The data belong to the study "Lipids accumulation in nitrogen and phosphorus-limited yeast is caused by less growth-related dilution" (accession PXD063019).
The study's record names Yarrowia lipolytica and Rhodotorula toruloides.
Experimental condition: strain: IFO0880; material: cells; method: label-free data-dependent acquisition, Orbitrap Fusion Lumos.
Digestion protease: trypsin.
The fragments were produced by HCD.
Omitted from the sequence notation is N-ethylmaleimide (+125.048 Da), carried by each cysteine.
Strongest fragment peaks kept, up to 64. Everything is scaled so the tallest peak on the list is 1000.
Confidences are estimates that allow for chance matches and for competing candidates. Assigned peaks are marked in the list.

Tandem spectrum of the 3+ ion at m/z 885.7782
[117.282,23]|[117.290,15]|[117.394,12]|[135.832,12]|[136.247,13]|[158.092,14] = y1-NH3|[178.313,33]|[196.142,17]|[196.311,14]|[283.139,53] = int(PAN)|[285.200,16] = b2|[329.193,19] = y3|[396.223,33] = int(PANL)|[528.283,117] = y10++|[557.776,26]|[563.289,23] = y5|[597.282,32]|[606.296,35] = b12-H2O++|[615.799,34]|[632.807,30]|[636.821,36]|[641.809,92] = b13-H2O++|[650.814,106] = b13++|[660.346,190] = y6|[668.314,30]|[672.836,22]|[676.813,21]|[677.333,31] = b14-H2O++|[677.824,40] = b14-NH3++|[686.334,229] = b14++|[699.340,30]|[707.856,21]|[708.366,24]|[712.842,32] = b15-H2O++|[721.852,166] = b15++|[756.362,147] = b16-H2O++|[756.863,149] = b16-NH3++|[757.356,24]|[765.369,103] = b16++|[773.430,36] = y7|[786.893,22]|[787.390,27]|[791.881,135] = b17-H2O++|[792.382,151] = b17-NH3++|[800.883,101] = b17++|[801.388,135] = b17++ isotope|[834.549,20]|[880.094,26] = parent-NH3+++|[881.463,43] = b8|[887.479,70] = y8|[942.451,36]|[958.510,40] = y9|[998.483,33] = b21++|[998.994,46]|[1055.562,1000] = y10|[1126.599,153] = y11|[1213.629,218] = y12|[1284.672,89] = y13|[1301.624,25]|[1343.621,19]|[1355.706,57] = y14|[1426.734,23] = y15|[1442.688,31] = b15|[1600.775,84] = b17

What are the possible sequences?
* RKPQNAADSSSSAAASAPANLPFSGPR, high, 99%

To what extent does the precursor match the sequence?
A theoretical m/z of 885.7793 puts the error at -1.2 ppm.

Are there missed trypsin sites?
The count is 1, after R1.

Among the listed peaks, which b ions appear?
b2, b8, b13, b14, b15, b16, b17 and b21.